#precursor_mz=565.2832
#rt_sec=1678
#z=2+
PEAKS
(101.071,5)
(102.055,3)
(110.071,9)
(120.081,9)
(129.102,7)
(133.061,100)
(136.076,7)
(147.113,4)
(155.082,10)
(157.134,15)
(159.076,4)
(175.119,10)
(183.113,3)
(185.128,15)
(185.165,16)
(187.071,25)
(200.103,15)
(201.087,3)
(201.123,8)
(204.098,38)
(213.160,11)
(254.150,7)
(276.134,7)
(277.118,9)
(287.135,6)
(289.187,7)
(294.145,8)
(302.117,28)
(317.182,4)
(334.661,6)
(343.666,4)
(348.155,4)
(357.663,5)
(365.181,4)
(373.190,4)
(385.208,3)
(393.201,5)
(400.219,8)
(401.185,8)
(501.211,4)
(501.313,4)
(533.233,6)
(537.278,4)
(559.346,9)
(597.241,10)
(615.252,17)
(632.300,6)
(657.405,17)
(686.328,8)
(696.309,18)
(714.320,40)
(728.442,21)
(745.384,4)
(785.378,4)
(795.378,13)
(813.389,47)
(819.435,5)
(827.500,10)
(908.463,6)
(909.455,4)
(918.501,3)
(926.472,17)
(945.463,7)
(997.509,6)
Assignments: 133.061 y1 +N; 204.098 y2 +A; 317.182 y3 +L; 277.118 b2 +EF; 501.211 b4 +SH; 615.252 b5 +N; 714.320 b6 +V; 357.663 b6^2; 813.389 b7 +V; 926.472 b8 +L; 997.509 b9 +A; 187.071 y2-NH3; 597.241 b5-H2O; 696.309 b6-H2O; 795.378 b7-H2O; 908.463 b8-H2O; 909.455 b8-NH3; 102.055 a1; 686.328 a6; 157.134 int(LA-CO); 185.128 int(LA); 185.165 int(VL-CO); 213.160 int(VL); 110.071 Imm-H; 120.081 Imm-F
ID: EFSHNVVLAN (confidence 99%)
Modifications: none; Chemical formula: C50H76N14O16; Monoisotopic mass: 1128.5564 Da; Explained intensity: 61%; Bonds covered: 7 of 9; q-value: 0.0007; Stretches of unproven order: E1-F2, S3-H4

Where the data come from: Digestion of the proteins employed trypsin. Spectra were acquired by HCD fragmentation; the instrument was Orbitrap Exploris 480.